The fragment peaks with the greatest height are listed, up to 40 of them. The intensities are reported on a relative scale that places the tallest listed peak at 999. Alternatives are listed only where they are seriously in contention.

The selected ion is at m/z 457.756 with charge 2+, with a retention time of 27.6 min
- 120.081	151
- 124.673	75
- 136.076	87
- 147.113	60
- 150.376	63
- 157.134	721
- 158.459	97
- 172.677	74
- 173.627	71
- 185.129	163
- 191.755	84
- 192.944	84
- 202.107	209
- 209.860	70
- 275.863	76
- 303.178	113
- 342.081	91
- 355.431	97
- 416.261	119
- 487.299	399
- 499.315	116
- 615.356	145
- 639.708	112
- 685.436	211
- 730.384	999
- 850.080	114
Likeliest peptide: AIDQALAGR (almost certain)
Modified residues: none; Theoretical neutral mass: 913.4981 Da; Share of listed intensity explained: 58%; Bond coverage: 5 of 8; Species: Candidatus Thiodictyon; Precursor neutral mass: 913.497 Da; Residues whose order the peaks leave open: A1-I2, A7-R9
Fragment assignments:
| m/z | ion |
|---|---|
| 157.13 | a2 |
| 185.13 | b2 |
| 303.18 | y3 |
| 416.26 | y4 |
| 487.30 | y5 |
| 615.36 | y6 |
| 730.38 | y7 |

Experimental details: Organism: Candidatus Thiodictyon syntrophicum str. Cad16. Purple sulfur bacterium str. Cad16T cultures were incubated in dialysis bags in the Lake Cadagno chemocline for three months. Samples were taken during day (light) and night (dark) to compare the proteome by label-free quantitative proteomics. Cell pellets lysed in sodium deoxycholate, sonicated, digested with iST kit; nanoLC C18 column, Q Exactive DDA, label-free quantification with MaxQuant. Experimental condition: strain: Cad16T; genome: GCA_002813775.1; material: cells from in situ dialysis bag culture; medium: autotrophic Pfennig's medium II; setting: Lake Cadagno chemocline, in situ. The digesting enzyme was trypsin. Setup: Q Exactive, HCD.